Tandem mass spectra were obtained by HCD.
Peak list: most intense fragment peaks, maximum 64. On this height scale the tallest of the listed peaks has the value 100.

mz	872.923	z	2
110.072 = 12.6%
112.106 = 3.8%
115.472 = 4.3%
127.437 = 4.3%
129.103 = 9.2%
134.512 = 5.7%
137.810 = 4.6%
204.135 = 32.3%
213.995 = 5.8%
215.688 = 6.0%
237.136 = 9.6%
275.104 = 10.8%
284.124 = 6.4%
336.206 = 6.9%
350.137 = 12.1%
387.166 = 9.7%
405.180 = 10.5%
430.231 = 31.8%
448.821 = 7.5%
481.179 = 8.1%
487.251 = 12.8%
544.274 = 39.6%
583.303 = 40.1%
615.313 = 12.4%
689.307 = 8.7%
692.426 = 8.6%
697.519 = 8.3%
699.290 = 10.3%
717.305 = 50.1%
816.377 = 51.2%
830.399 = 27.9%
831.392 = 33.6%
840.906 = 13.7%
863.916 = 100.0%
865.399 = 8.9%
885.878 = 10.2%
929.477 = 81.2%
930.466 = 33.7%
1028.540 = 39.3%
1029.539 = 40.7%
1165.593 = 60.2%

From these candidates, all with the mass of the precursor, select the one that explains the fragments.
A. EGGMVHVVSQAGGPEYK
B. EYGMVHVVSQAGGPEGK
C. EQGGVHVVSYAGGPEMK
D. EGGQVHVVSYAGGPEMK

Answer: B
Number of matched b and y ions: 0 for A, 14 for B, 0 for C and 0 for D.

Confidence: 0.99
Fragment matches:
204.135	y2+
430.231	y4+
487.251	y5+
544.274	y6+
615.313	y7+
830.399	y9+
929.477	y10+
1028.540	y11+
1165.593	y12+
583.303	y12++
350.137	b3+
481.179	b4+
717.305	b6+
816.377	b7+
129.103	y1-H2O+
275.104	b2-H2O+
699.290	b6-H2O+
689.307	a6+
863.916	parent-H2O++
237.136	internal-VH
284.124	internal-GPE
336.206	internal-VHV
110.072	imm H
1029.539	y11+ isotope